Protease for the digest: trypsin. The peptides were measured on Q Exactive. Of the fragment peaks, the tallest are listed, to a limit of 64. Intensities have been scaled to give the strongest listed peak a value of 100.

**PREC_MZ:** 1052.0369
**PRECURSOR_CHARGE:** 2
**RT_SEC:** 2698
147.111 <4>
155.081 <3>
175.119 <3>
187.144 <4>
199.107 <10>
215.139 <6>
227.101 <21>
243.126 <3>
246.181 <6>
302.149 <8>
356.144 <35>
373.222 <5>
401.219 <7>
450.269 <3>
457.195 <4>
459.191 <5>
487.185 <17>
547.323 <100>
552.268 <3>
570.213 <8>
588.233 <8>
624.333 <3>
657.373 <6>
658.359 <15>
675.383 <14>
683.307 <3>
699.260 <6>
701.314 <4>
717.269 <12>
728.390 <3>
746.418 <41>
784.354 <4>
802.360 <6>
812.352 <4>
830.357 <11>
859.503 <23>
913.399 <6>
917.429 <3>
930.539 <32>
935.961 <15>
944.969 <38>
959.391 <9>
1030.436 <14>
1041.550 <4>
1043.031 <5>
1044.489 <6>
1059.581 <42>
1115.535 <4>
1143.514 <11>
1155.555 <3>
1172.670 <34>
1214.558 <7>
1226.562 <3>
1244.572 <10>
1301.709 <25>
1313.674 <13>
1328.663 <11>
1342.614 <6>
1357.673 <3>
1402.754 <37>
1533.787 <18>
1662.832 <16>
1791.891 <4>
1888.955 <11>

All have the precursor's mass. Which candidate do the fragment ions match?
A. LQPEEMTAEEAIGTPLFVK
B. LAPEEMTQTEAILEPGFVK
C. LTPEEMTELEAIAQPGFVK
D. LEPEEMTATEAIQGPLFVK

C, i.e. LTPEEMTELEAIAQPGFVK.

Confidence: near certain
Interpreted peaks: 147.111 is y1, 246.181 is y2, 450.269 is y4, 547.323 is y5, 675.383 is y6, 746.418 is y7, 859.503 is y8, 930.539 is y9, 1059.581 is y10, 1172.670 is y11, 1301.709 is y12, 1402.754 is y13, 1533.787 is y14, 1662.832 is y15, 1791.891 is y16, 1888.955 is y17, 944.969 is y17++, 215.139 is b2, 701.314 is b6, 802.360 is b7, 1044.489 is b9, 1244.572 is b11, 658.359 is y6-NH3, 935.961 is y17-H2O++, 552.268 is b5-H2O, 683.307 is b6-H2O, 784.354 is b7-H2O, 913.399 is b8-H2O, 1226.562 is b11-H2O, 187.144 is a2, 1043.031 is prec-H2O++, 155.081 is int PG, 199.107 is int TP, 227.101 is int PE, 302.149 is int PGF, 356.144 is int PEE, 401.219 is int PGFV, 457.195 is int TPEE, 487.185 is int PEEM, 588.233 is int PEEMT